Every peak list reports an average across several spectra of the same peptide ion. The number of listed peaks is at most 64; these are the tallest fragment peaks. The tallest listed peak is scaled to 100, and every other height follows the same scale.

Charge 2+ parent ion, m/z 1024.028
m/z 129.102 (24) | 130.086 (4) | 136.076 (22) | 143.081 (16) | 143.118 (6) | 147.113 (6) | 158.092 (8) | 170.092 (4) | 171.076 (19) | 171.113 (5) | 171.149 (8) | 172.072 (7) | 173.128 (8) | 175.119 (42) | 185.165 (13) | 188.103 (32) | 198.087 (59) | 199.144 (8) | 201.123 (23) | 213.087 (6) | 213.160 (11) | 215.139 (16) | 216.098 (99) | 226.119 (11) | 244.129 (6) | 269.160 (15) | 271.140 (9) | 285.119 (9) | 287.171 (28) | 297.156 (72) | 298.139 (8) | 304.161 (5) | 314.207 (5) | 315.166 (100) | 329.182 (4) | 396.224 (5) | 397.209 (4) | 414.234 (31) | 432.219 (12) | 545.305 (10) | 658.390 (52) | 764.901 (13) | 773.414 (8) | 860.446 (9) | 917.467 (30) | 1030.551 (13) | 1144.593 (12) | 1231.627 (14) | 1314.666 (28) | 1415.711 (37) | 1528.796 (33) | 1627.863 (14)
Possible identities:
#1 NTVVIMT[+57.0215]SNLGSDLIQER, 99%
Modified residues: carbamidomethylation on T7
Elemental formula: C85H147N25O31S
Monoisotopic mass: 2046.0416 Da
Intensity explained: 71%
From protein: Chaperone protein ClpB (clpB, P63284)
Protein positions: 711-728
Species: Escherichia coli
Peak identities:
mz,ion
175.119,y1 +R
304.161,y2 +E
432.219,y3 +Q
545.305,y4 +I
658.390,y5 +L
773.414,y6 +D
860.446,y7 +S
917.467,y8 +G
1030.551,y9 +L
1144.593,y10 +N
1231.627,y11 +S
216.098,b2 +NT
315.166,b3 +V
414.234,b4 +V
158.092,y1-NH3
198.087,b2-H2O
297.156,b3-H2O
298.139,b3-NH3
396.224,b4-H2O
397.209,b4-NH3
188.103,a2
287.171,a3
143.118,internal-LG-CO
171.113,internal-LG
171.149,internal-VV-CO
173.128,internal-TV-CO
185.165,internal-VI-CO
199.144,internal-VV
201.123,internal-TV
213.160,internal-VI

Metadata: Sample from Escherichia coli. Tandem mass spectra were obtained by HCD.